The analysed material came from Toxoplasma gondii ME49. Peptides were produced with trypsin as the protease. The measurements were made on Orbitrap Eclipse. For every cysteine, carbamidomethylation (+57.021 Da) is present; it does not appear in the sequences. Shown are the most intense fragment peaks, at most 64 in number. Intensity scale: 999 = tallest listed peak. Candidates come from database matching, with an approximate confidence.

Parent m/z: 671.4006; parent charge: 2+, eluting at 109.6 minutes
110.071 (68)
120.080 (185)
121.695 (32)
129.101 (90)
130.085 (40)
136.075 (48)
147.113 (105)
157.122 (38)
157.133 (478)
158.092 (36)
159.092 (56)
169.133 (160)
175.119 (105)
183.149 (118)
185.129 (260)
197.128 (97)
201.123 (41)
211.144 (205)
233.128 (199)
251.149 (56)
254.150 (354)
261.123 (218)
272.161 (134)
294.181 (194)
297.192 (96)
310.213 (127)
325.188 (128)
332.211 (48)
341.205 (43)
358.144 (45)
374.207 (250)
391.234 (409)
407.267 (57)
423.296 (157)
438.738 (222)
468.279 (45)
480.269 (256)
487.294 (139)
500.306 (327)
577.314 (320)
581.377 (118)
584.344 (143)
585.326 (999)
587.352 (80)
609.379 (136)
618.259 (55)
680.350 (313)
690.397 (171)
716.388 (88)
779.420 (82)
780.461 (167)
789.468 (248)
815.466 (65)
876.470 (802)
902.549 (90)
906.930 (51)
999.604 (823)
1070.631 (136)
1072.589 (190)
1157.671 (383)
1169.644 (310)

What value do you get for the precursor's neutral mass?
1340.787 Da, which is the difference m/z − 1.00728 multiplied by 2.

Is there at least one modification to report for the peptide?
Negative.

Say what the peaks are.
y(1) +K at 147.11; y(2) +F at 294.18; y(3) +P at 391.23; y(4) +W at 577.31; y(5) +I at 690.40; y(6) +V at 789.47; y(7) +L at 902.55; y(8) +P at 999.60; y(8)++ at 500.31; y(9) +A at 1070.63; y(10) +S at 1157.67; b(2) +AL at 185.13; b(3) +S at 272.16; y(1)-H2O at 129.10; y(1)-NH3 at 130.09; y(3)-NH3 at 374.21; b(3)-H2O at 254.15; b(4)-H2O at 325.19; a(2) at 157.13; internal PL-CO at 183.15; internal LS at 201.12; internal PL at 211.14; internal PLV at 310.21; internal PLVI at 423.30; internal PLVIW at 609.38; imm. F at 120.08; imm. W at 159.09

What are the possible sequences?
ALSAPLVIWPFK [very high, 99%]

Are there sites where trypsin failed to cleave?
None present.